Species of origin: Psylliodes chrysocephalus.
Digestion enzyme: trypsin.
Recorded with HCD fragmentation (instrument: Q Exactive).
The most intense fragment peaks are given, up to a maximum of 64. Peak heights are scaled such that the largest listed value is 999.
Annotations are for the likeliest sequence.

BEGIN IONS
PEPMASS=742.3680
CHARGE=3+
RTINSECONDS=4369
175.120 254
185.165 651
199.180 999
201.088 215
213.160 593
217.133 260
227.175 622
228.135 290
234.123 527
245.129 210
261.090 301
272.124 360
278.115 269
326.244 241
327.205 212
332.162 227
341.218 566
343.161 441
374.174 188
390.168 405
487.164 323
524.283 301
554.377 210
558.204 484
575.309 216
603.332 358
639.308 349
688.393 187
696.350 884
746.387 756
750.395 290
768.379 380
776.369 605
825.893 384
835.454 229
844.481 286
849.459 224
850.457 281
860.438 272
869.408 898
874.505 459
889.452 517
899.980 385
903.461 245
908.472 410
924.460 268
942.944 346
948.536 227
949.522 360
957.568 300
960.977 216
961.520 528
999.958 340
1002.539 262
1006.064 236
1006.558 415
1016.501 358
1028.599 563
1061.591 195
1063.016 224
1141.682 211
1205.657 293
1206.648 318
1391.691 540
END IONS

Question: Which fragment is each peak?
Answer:
- 175.120: y1
- 524.283: y4
- 639.308: y5
- 776.369: y6
- 889.452: y7
- 1002.539: y8
- 1391.691: y11
- 696.350: y11²⁺
- 768.379: y13²⁺
- 825.893: y14²⁺
- 869.408: y15²⁺
- 942.944: y16²⁺
- 999.958: y17²⁺
- 227.175: b2
- 341.218: b3
- 199.180: a2
- 390.168: internal PYE

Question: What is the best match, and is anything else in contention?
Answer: LLNFSDGSPYEILHDYVSR [99%]

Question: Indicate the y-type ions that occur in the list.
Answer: y1, y4, y5, y6, y7, y8, y11, y13, y14, y15, y16 and y17.

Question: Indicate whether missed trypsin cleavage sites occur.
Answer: It has none.

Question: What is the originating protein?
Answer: Dynein heavy chain, cytoplasmic (PSYICH_LOCUS14417, A0A9P0D5D5), residues 138 to 156.